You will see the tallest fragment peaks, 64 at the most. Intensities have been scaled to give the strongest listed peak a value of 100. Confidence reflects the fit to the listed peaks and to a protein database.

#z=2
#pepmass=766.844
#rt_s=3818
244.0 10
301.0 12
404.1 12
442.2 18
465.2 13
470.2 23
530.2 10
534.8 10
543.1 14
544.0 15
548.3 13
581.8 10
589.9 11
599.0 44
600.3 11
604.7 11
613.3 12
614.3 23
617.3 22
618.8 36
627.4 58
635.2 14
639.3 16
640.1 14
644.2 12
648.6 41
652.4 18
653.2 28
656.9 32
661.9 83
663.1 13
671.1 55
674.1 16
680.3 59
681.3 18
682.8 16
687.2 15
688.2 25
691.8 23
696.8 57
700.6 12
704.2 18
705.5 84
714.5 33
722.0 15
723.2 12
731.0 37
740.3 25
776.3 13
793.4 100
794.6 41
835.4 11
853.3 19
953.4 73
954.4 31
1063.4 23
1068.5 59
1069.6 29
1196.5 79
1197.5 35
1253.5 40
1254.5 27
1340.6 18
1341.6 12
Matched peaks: y5+ 465.2 | y7+ +C(+57.02)D 740.3 | y8+ +L 853.3 | y10+ +PL 1063.4 | b4+ 470.2 | b6+ +PL 680.3 | b7+ +L 793.4 | b8+ +C(+57.02) 953.4 | b9+ +D 1068.5 | b9++ 534.8 | b10+ +Q 1196.5 | b10++ 599.0 | b11+ +G 1253.5 | b11++ 627.4 | b12+ +S 1340.6 | b13++ +S 714.5 | b7-NH3+ 776.3 | a4+ 442.2 | a6+ 652.4 | b6+ iso1 681.3 | b7+ iso1 794.6 | b8+ iso1 954.4 | b9+ iso1 1069.6 | b10+ iso1 1197.5 | b11+ iso1 1254.5 | b12+ iso1 1341.6
Candidate sequences:
1. FANHPLLC(+57.02)DQGSSS | 99%
Mods: carbamidomethylation on C8; Formula: C64H97N19O23S; Monoisotopic mass: 1531.6725 Da; Explained intensity: 51%; Backbone bonds with an ion: 9 of 13; Source protein: Zinc homeostasis factor 1 (zhf1, O13918); Protein positions: 374-387; Taxon: Schizosaccharomyces pombe; Precursor neutral mass: 1531.673 Da; Order not fixed by the main ion series: F1-H4, P5-L6

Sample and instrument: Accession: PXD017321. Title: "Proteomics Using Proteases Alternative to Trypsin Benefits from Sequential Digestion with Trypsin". The sample is from Schizosaccharomyces pombe OY26. Recorded for this sample: strain: oy26; material: whole cell lysate; extract: in-gel digest with GluC. Digestion of the proteins employed Glu-C. Instrument: LTQ Orbitrap Elite; fragmentation: CID. Fragment tolerance: 0.5 m/z.